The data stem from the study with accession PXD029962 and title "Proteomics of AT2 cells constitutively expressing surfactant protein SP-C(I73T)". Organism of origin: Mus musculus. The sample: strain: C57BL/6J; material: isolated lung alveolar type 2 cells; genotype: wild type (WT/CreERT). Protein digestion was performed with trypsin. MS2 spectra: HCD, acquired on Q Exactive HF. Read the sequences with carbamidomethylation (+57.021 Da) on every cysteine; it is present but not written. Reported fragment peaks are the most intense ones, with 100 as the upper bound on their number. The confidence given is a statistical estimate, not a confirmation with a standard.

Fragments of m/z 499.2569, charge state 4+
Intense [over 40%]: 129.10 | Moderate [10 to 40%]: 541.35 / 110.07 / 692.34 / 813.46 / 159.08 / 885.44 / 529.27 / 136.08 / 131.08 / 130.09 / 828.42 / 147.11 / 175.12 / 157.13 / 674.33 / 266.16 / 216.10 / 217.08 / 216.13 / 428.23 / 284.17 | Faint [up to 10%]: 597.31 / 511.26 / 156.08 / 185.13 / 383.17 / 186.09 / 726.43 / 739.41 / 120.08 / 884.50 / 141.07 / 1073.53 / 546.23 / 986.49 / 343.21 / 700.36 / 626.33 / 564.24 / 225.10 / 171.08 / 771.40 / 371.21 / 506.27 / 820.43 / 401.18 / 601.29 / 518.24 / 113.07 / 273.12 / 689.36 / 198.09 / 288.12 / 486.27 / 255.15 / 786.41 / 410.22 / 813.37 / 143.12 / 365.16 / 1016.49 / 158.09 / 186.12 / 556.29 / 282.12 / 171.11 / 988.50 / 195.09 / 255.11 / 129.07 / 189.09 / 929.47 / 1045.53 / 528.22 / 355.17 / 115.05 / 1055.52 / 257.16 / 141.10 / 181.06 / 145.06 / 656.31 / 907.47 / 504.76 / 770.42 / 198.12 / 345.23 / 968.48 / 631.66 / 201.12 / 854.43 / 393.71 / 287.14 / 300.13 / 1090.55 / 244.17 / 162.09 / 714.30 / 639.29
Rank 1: TGGAVDRLTDTSKYTGSHK
P(correct): 99%
Calculated monoisotopic mass: 1992.9865 Da | Precursor mass error: +6.0 ppm | Matched intensity: 50% | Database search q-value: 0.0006 | From protein: Tubulin polymerization-promoting protein family member 3 (Tppp3, Q9CRB6) | Organism: Mus musculus | Neutral mass: 1992.998 Da
Identified fragments:
- 110.07: imm. H
- 129.10: y(1)-H2O+
- 130.09: y(1)-NH3+
- 131.08: a(2)+
- 136.08: imm. Y
- 141.07: b(2)-H2O+
- 147.11: y(1)+
- 159.08: b(2)+
- 186.09: internal-GGA
- 198.09: b(3)-H2O+
- 216.10: b(3)+
- 266.16: y(2)-H2O+
- 282.12: internal-GSH
- 284.17: y(2)+
- 287.14: b(4)+
- 371.21: y(3)+
- 383.17: internal-TGSH
- 410.22: y(4)-H2O+
- 428.23: y(4)+
- 486.27: internal-DRLT
- 504.76: y(9)++
- 511.26: y(5)-H2O+
- 529.27: y(5)+
- 631.66: y(18)+++
- 674.33: y(6)-H2O+
- 692.34: y(6)+
- 770.42: b(8)+
- 820.43: y(7)+
- 854.43: y(15)++
- 907.47: y(8)+
- 968.48: b(10)-H2O+
- 986.49: b(10)+